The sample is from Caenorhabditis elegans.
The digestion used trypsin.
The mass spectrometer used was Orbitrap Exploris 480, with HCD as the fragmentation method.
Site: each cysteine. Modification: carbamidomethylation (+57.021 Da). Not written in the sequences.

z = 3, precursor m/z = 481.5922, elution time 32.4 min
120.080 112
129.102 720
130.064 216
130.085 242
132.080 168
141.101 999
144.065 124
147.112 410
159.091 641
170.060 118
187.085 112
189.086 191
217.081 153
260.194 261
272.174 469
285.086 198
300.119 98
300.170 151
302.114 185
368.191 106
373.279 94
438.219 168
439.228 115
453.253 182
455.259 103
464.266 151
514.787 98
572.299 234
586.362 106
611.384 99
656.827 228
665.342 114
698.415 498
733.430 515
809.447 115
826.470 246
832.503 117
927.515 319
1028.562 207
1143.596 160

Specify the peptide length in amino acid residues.
Number of residues: 12.

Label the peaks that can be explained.
147.112	y1
260.194	y2
373.279	y3
611.384	y5
698.415	y6
826.470	y7
927.515	y8
464.266	y8^2+
1028.562	y9
514.787	y9^2+
1143.596	y10
572.299	y10^2+
665.342	y11^2+
300.170	b2
129.102	y1-18
130.085	y1-17
809.447	y7-17
455.259	y8-18^2+
656.827	y11-17^2+
272.174	a2
189.086	int. ST
217.081	int. DT
302.114	int. WD
439.228	int. STHI
159.091	immonium W

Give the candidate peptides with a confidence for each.
#1 IWDTTQSTHILK	near certain

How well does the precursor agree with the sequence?
The theoretical m/z is 481.5928, which gives an error of -1.2 ppm.

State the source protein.
Anaphase-promoting complex subunit 4-like WD40 domain-containing protein (aipl-1, O17939), residues 85 to 96.